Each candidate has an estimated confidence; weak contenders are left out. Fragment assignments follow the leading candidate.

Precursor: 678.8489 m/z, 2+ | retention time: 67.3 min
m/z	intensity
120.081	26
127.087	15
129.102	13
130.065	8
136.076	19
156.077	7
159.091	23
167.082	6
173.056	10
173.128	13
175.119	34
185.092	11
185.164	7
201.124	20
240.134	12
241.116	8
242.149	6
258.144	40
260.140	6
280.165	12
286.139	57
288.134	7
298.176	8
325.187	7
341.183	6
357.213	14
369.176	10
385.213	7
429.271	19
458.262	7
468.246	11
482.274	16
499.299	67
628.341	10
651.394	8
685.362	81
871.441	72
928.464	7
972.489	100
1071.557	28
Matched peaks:
| m/z | ion |
|---|---|
| 175.119 | y1+ |
| 499.299 | y4+ |
| 628.341 | y5+ |
| 685.362 | y6+ |
| 871.441 | y7+ |
| 972.489 | y8+ |
| 1071.557 | y9+ |
| 173.056 | b2+ |
| 286.139 | b3+ |
| 482.274 | y4-NH3+ |
| 468.246 | b5-H2O+ |
| 258.144 | a3+ |
| 173.128 | internal-VT-CO |
| 201.124 | internal-VT |
| 260.140 | internal-TW-CO |
| 288.134 | internal-TW |
| 325.187 | internal-PVQ |
| 159.091 | immonium W |
Shortlist: {"N[Deamidated]GIVTWGEPVQR": "98%"}
Precursor error: -0.1 ppm
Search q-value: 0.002
Source protein: Vesicle-fusing ATPase (PTSG_11682, F2TYA0)
Location: 362-373
Organism: Salpingoeca rosetta

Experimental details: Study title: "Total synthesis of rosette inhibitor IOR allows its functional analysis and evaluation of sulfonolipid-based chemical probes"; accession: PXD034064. Protease used: trypsin.